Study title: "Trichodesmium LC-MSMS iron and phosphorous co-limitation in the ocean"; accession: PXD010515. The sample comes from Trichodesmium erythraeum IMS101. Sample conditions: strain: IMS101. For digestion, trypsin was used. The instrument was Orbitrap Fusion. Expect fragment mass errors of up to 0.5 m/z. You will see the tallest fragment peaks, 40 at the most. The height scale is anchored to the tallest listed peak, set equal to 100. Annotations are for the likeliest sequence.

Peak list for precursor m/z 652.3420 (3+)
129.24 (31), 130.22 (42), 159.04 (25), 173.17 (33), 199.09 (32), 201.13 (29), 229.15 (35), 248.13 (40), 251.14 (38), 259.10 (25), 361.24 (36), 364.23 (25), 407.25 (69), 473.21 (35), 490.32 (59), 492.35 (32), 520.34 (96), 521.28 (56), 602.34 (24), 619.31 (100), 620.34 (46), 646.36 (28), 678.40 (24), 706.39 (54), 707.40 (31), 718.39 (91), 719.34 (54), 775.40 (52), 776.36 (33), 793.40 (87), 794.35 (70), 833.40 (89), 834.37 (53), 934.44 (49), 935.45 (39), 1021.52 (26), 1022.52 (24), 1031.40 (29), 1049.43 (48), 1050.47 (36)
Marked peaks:
mz,ion
248.13,y2
361.24,y3
490.32,y4
619.31,y5
718.39,y6
833.40,y7
934.44,y8
1049.43,y9
407.25,b4
520.34,b5
706.39,b6
793.40,b7
1021.52,b9
602.34,y5-NH3
1031.40,y9-H2O
678.40,a6
646.36,p-H2O+++
159.04,immonium W
620.34,y5 iso1
707.40,b6 iso1
719.34,y6 iso1
834.37,y7 iso1
1050.47,y9 iso1
Candidate: GVIHLWSLDTDVEELTK
Assignment confidence: secure, 99%
Mods: none; Explained intensity: 65%; Backbone bonds with an ion: 12 of 16; Observed mass: 1954.004 Da; Residues whose order the peaks leave open: G1-H4, T16-K17